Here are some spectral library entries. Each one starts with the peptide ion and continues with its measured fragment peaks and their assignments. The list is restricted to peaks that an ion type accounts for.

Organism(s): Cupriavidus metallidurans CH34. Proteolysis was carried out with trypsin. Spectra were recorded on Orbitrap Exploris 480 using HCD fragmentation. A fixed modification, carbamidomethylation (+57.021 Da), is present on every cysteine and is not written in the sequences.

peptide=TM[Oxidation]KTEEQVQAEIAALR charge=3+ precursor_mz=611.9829
158.092: I = 19 (y1-NH3)
175.119: I = 99 (y1)
228.134: I = 28 (int. QV)
249.092: I = 25 (b2)
359.238: I = 18 (y3)
427.251: I = 20 (y8-H2O^2+)
430.277: I = 66 (y4)
432.686: I = 38 (b7^2+)
460.220: I = 19 (b4-H2O)
482.224: I = 30 (b8^2+)
543.359: I = 51 (y5)
672.409: I = 79 (y6)
729.350: I = 27 (b13-H2O^2+)
743.443: I = 100 (y7)
854.468: I = 46 (y8-NH3)
864.374: I = 23 (b7)
871.501: I = 73 (y8)
970.571: I = 25 (y9)
How sure: 0.99

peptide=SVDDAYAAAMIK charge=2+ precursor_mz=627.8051
136.075: I = 8 (imm(Y))
147.113: I = 5 (y1)
159.113: I = 100 (a2)
187.107: I = 23 (b2)
231.061: I = 6 (int. DD)
260.197: I = 7 (y2)
274.123: I = 4 (int. AAM)
302.097: I = 5 (int. DDA)
302.136: I = 5 (b3)
377.182: I = 4 (int. AYAA)
391.237: I = 5 (y3)
462.275: I = 8 (y4)
465.162: I = 4 (int. DDAY)
533.314: I = 8 (y5)
604.350: I = 9 (y6)
767.413: I = 9 (y7)
838.454: I = 5 (y8)
953.472: I = 5 (y9)
1068.498: I = 15 (y10)
How sure: 0.99

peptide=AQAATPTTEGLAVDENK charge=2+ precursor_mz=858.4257
155.081: I = 8 (int. AT-H2O)
173.092: I = 11 (int. AT)
183.076: I = 30 (b2-NH3)
199.107: I = 9 (int. TP)
200.103: I = 100 (b2)
244.129: I = 21 (y2-NH3)
261.156: I = 13 (y2)
271.140: I = 76 (b3)
342.177: I = 14 (b4)
372.187: I = 14 (y3-H2O)
425.214: I = 8 (b5-H2O)
443.225: I = 10 (b5)
505.224: I = 21 (y4)
604.294: I = 17 (y5)
637.318: I = 10 (y12^2+)
675.331: I = 24 (y6)
845.436: I = 28 (y8)
974.475: I = 11 (y9)
1075.524: I = 16 (y10)
1176.574: I = 12 (y11)
1255.617: I = 9 (y12-H2O)
1256.608: I = 10 (y12-NH3)
1273.626: I = 96 (y12)
1374.676: I = 19 (y13)
1445.717: I = 9 (y14)
1516.748: I = 11 (y15)
How sure: 0.99